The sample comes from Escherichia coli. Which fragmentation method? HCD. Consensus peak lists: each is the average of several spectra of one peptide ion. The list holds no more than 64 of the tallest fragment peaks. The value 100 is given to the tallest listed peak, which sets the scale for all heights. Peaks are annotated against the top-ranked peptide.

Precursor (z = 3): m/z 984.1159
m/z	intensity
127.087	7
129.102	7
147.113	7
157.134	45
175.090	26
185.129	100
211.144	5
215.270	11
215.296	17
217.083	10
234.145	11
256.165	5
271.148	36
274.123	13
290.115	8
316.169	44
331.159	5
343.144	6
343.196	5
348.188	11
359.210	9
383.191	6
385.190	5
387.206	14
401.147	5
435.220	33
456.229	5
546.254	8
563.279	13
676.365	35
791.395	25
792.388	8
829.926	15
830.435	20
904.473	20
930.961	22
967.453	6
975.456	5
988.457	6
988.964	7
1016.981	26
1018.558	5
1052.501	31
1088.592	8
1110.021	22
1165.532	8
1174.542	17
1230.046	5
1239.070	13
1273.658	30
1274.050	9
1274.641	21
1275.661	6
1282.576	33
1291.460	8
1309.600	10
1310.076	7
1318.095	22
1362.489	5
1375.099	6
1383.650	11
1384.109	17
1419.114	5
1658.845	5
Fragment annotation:
147.11,y_1 +K
234.15,y_2 +S
348.19,y_3 +N
435.22,y_4 +S
563.28,y_5 +Q
676.37,y_6 +L
791.40,y_7 +D
904.47,y_8 +L
1088.59,y_10 +AL
1273.66,y_12 +GQ
1658.85,y_15 +NRN(deam)
829.93,y_15^2
930.96,y_17^2 +SD
988.46,y_18^2 +D
1016.98,y_19^2 +G
1052.50,y_20^2 +A
1110.02,y_21^2 +D
1174.54,y_22^2 +E
1239.07,y_23^2 +E
1282.58,y_24^2 +S
1318.10,y_25^2 +A
1419.11,y_27^2 +AM
185.13,b_2 +IA
316.17,b_3 +M
387.21,b_4 +A
129.10,y_1-H2O
331.16,y_3-NH3
546.25,y_5-NH3
1165.53,y_22-H2O^2
1230.05,y_23-H2O^2
1274.05,y_24-NH3^2
1375.10,y_26-NH3^2
456.23,b_5-H2O
157.13,a_2
359.21,a_4
217.08,internal-SE
271.15,internal-NR
274.12,internal-AMA
290.12,internal-MAS
792.39,y_7 isotope
830.44,y_15^2 isotope
988.96,y_18^2 isotope
1274.64,y_12 isotope
1275.66,y_12 2nd isotope
Call: IAMASEEDAGDSDNRN(deam)GQALLDLQSNSK 0.90 / IAMASEEDAGDSDN(deam)RNGQALLDLQSNSK 0.10
Modifications: deamidation on N16
Chemical formula: C117H192N36O51S
Share of listed intensity explained: 82%
Backbone bonds with an ion: 22 of 27
Organism: Escherichia coli
Order not fixed by the main ion series: S12-D13, N14-N16, G17-Q18, A19-L20